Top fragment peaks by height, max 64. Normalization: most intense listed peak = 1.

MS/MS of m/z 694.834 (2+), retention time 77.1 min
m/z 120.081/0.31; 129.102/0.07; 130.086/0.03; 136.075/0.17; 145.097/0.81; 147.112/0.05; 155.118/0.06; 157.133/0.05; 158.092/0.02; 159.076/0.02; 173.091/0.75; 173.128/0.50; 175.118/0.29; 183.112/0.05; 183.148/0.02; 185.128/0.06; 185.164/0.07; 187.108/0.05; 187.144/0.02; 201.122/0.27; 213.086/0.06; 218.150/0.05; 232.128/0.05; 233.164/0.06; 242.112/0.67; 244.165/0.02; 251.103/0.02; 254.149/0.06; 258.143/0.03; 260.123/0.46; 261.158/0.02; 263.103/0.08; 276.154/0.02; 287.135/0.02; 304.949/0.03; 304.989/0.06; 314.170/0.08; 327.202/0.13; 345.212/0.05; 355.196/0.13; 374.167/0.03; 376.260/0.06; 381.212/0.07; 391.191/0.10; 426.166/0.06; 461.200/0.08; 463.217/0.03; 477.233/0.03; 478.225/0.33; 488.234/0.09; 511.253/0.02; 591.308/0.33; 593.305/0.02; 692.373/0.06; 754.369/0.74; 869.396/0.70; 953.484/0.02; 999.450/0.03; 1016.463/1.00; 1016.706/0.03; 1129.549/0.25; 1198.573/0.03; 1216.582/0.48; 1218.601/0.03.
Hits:
- TASLFDYLSSER (0.99)
Mods: none | Formula: C61H93N15O22 | Matched intensity: 85% | Bonds covered: 9 of 11 | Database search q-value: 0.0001 | Neutral mass: 1387.653 Da | Order not fixed by the main ion series: T1-A2, S10-E11
Peak annotations:
mz,ion
120.081,immonium F
136.075,immonium Y
145.097,a2
158.092,y1-NH3
159.076,internal-AS
173.091,b2
173.128,internal-SL-CO
175.118,y1
183.112,internal-SL-H2O
201.122,internal-SL
232.128,a3
233.164,internal-LF-CO
242.112,b3-H2O
260.123,b3
261.158,internal-LF
263.103,internal-FD
287.135,y2-NH3
355.196,b4-H2O
374.167,y3-NH3
391.191,y3
426.166,internal-FDY
461.200,y4-NH3
463.217,internal-SLFD
478.225,y4
591.308,y5
754.369,y6
869.396,y7
1016.463,y8
1129.549,y9
1198.573,y10-H2O
1216.582,y10

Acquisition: Species of origin: Mus musculus. The sample: material: male germ cells; fraction: fraction 3. Digestion was done with trypsin. Mass spectrometer: Q Exactive HF. Fragmentation method: HCD.